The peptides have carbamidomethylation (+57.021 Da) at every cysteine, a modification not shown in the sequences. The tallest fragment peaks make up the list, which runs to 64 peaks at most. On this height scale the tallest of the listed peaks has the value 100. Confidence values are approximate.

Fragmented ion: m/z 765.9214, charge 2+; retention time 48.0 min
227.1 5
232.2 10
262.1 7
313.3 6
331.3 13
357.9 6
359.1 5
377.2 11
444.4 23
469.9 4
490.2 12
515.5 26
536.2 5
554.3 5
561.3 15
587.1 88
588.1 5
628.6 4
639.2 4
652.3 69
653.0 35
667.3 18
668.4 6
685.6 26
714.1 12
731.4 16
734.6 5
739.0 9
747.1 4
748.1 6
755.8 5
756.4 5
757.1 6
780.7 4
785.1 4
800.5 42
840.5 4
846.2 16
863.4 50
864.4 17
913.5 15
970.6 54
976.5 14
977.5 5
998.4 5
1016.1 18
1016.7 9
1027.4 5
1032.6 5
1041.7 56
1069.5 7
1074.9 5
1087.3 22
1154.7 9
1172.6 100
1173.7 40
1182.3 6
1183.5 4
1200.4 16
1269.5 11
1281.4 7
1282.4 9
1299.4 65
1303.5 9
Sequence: NFDIAGLDGIALVGR
Certainty: almost certain, 99%
Other possibilities: none close
Mods: none; Error: +5.3 ppm; Explained intensity: 40%; Neutral mass: 1529.828 Da; Termini: one end was not made by the enzyme
Annotated peaks: y(2) = 232.2 | y(3) = 331.3 | y(4) = 444.4 | y(5) = 515.5 | y(6) = 628.6 | y(7) = 685.6 | y(8) = 800.5 | y(9) = 913.5 | y(10) = 970.6 | y(11) = 1041.7 | y(12) = 1154.7 | y(13) = 1269.5 | b(2) = 262.1 | b(3) = 377.2 | b(4) = 490.2 | b(5) = 561.3 | b(7) = 731.4 | b(8) = 846.2 | b(10) = 1016.7 | b(11) = 1087.3 | b(12) = 1200.4 | y(3)-H2O = 313.3 | b(10)-H2O = 998.4 | b(11)-H2O = 1069.5 | prec-H2O++ = 757.1

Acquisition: Species listed for the study: Acetobacterium wieringae and Anaerotignum neopropionicum DSM 3847. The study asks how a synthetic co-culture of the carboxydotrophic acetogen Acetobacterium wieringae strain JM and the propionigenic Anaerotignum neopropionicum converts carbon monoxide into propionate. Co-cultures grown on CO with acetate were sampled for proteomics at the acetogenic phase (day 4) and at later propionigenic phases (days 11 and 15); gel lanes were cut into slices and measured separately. Experimental condition: strain: Acetobacterium wieringae strain JM + Anaerotignum neopropionicum DSM 3847; material: cell pellet; treatment: carbon monoxide with 20 mM acetate; medium: basal medium with 1 mM formate, 0.1 g/L yeast extract, 20 mM acetate, CO/N2/CO2 (50:30:20) headspace; time: day 15; extract: SDS lysate, in-gel trypsin digest; fraction: gel slice 1. The peptides result from digestion with trypsin. MS/MS on LTQ Orbitrap, fragmentation by CID. Fragment m/z values are accurate only to about 0.5.